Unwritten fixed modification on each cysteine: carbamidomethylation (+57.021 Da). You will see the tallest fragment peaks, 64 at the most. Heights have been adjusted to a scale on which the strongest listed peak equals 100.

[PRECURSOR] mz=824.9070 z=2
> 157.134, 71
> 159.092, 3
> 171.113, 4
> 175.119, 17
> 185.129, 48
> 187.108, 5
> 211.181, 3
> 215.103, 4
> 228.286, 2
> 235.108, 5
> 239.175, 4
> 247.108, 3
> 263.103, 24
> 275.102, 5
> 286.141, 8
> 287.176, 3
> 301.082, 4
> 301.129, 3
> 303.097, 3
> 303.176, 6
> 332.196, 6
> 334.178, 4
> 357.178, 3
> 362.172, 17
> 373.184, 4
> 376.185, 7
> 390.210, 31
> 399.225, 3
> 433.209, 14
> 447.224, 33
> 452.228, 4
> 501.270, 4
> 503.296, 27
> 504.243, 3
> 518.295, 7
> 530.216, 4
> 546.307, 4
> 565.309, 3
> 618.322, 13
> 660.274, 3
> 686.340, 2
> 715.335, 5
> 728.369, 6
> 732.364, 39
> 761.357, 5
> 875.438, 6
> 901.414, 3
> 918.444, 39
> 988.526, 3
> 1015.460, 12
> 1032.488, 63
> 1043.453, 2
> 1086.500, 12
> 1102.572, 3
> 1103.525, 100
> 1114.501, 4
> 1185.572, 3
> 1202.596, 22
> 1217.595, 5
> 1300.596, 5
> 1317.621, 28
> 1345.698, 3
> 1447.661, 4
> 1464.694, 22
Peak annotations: {"a2": 157.13, "imm(W)": 159.09, "int(VA)": 171.11, "y1": 175.12, "b2": 185.13, "int(DV-CO)": 187.11, "int(DV)": 215.10, "int(FD-CO)": 235.11, "int(FD)": 263.10, "int(DVA)": 286.14, "int(NW)": 301.13, "y2": 303.18, "b3": 332.20, "int(FDV)": 362.17, "y3-NH3": 373.18, "int(IFD)": 376.19, "y3": 390.21, "int(FDVA)": 433.21, "b4": 447.22, "y4": 503.30, "y5": 618.32, "y6-NH3": 715.34, "y6": 732.36, "y7-NH3": 901.41, "y7": 918.44, "y8-NH3": 1015.46, "y8": 1032.49, "y9-NH3": 1086.50, "y9": 1103.53, "y10-NH3": 1185.57, "y10": 1202.60, "y11-NH3": 1300.60, "y11": 1317.62, "y12-NH3": 1447.66, "y12": 1464.69}
ID: AIFDVANWNDISQR, near certain
Elemental formula: C73H109N21O23; Calculated mass: 1647.8005 Da; Backbone bonds with an ion: 12 of 13; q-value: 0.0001; Measured neutral mass: 1647.799 Da; Order not shown by the fragments: A1-I2

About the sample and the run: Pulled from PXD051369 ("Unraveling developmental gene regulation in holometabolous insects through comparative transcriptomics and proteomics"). Species: Bombyx mori. Proteolytic enzyme: trypsin. MS/MS on Orbitrap Exploris 480, fragmentation by HCD.